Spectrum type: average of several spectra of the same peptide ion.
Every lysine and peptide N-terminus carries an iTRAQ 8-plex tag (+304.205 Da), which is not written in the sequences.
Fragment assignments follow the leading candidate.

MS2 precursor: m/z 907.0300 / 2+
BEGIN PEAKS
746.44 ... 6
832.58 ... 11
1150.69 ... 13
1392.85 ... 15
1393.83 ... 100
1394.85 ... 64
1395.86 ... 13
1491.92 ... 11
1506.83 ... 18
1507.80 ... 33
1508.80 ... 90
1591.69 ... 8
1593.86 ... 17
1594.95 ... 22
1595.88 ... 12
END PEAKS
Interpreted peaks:
b6-NH3+	832.58
y8+	1150.69
y11+	1393.83
y11+ isotope	1394.85
Matches:
* N(deam)TAASVGEITLK, 0.60

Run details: Sample origin: Arabidopsis thaliana. The technique used to fragment the peptides was CID. Fragment tolerance: 0.5 m/z.